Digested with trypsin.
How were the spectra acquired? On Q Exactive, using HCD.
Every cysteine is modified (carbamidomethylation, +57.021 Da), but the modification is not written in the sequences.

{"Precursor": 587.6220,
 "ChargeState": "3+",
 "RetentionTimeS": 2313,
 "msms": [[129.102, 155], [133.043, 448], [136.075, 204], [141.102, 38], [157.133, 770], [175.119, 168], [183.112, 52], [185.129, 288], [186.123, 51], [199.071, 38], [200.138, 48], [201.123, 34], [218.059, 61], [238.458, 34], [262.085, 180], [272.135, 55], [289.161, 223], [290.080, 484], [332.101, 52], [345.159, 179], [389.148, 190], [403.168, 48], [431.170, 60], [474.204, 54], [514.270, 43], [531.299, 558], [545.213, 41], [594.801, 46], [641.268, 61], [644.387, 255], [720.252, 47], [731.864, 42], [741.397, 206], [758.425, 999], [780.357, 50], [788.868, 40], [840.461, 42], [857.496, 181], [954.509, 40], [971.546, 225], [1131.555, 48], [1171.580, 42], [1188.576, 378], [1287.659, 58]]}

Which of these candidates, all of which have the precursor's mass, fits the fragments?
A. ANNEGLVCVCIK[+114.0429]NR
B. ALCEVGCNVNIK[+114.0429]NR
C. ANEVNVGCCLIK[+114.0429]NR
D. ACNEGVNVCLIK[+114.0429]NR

Choice B (ALCEVGCNVNIK[+114.0429]NR).

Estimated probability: 0.99
Ion assignments: y1 175.119, y2 289.161, y3 531.299, y4 644.387, y5 758.425, y6 857.496, y7 971.546, y8 1131.555, y9 1188.576, y9^2 594.801, y10 1287.659, y12^2 788.868, b2 185.129, b3 345.159, b4 474.204, y2-17 272.135, y3-17 514.270, y5-17 741.397, y6-17 840.461, y7-17 954.509, y9-17 1171.580, y12-17^2 780.357, a2 157.133, int. GC 218.059, int. CE-28 262.085, int. CE 290.080, int. GCN 332.101, int. CEV 389.148, int. VGCN 431.170, Imm-C(cam) 133.043